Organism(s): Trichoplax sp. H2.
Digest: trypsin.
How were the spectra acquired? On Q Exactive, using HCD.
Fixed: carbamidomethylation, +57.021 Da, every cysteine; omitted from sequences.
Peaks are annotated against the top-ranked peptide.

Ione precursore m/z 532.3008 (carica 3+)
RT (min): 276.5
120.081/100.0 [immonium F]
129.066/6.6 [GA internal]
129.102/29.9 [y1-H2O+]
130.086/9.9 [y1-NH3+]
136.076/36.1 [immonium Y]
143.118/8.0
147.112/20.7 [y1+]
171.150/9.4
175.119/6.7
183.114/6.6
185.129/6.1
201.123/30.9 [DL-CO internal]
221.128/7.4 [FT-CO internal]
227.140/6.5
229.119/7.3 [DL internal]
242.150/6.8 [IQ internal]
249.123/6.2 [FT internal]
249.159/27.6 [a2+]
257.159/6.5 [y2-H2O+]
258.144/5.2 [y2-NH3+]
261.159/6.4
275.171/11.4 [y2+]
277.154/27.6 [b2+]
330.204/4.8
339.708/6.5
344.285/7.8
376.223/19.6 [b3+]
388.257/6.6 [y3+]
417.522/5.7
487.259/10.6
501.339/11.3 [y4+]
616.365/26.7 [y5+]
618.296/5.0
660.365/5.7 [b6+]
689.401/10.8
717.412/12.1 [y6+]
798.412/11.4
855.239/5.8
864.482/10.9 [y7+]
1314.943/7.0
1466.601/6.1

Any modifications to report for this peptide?
No reportable modification.

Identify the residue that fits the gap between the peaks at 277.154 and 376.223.
A difference of 99.069 is observed; it matches valine (V), residue mass 99.068.

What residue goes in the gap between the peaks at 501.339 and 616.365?
A difference of 115.026 is observed; it matches aspartate (D), residue mass 115.027.

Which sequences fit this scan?
IYVVQGAFTDLIQK
How sure: 0.99

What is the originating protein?
Uncharacterized protein (TRIADDRAFT_63905, B3RTI7, Trichoplax adhaerens), residues 90 to 103.

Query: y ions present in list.
y1, y2, y3, y4, y5, y6 and y7.

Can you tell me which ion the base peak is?
m/z 120.081 = immonium F; the immonium ion of phenylalanine.